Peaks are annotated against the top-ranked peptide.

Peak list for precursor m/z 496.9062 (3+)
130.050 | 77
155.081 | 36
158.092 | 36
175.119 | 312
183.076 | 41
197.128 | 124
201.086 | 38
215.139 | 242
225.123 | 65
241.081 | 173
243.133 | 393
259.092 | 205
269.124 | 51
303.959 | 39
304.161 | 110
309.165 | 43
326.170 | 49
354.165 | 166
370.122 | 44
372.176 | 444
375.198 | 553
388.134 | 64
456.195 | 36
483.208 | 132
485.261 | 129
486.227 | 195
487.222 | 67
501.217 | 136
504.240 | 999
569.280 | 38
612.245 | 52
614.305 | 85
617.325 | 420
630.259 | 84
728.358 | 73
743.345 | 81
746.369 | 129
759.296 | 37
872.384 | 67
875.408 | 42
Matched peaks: 175.12 y1; 304.16 y2; 375.20 y3; 504.24 y4; 617.33 y5; 309.17 y5^2+; 746.37 y6; 875.41 y7; 243.13 b2; 372.18 b3; 485.26 b4; 614.31 b5; 743.35 b6; 872.38 b7; 158.09 y1-NH3; 486.23 y4-H2O; 728.36 y6-H2O; 225.12 b2-H2O; 354.17 b3-H2O; 215.14 a2; 183.08 internal-EA-H2O; 201.09 internal-EA; 241.08 internal-EE-H2O; 259.09 internal-EE; 370.12 internal-EEE-H2O; 388.13 internal-EEE; 501.22 internal-EELE
Proposed peptide: IEELEEEIEAER 50% or IEELEEELEAER 50%
Mass alone cannot separate the I and L versions.
Precursor neutral mass: 1487.697 Da

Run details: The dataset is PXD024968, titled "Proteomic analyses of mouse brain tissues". The specimen is from Mus musculus. Proteins were digested with trypsin. Mass spectrometer Q Exactive HF, fragmentation HCD.